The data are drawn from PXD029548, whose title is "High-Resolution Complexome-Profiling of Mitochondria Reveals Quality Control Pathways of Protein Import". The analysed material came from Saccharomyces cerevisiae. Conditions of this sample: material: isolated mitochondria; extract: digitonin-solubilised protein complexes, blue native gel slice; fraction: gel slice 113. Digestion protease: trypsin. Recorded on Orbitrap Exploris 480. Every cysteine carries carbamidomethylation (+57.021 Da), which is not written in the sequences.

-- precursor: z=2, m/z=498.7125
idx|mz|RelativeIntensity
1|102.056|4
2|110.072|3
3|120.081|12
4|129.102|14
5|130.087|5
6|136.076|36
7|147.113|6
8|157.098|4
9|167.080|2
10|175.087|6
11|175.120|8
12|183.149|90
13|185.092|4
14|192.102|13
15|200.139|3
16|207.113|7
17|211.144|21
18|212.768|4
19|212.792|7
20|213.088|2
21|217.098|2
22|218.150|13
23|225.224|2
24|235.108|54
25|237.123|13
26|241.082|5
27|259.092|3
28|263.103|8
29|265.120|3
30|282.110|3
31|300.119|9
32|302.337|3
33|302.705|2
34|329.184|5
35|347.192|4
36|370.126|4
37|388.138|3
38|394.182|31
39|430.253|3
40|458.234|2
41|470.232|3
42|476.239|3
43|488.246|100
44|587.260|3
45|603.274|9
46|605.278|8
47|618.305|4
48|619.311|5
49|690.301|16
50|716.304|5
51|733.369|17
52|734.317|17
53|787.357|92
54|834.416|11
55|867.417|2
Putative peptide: DFEEEEAK 0.99
Modified residues: none; Theoretical neutral mass: 995.4084 Da; Precursor mass error: +2.1 ppm; Backbone bonds with an ion: 6 of 7; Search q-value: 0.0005; Protein: Glutamyl-tRNA(Gln) amidotransferase subunit A, mitochondrial (HER2, Q03557); Position in protein: 402-409; Protein's organism: Saccharomyces cerevisiae; Order taken from the database: D1-F2
Annotation: 102.056: immonium E, 120.081: immonium F, 129.102: y1-H2O, 130.087: y1-NH3, 147.113: y1, 200.139: y2-H2O, 218.150: y2, 235.108: a2, 263.103: b2, 329.184: y3-H2O, 347.192: y3, 370.126: int EEE-H2O, 388.138: int EEE, 476.239: y4, 605.278: y5, 716.304: y6-H2O, 734.317: y6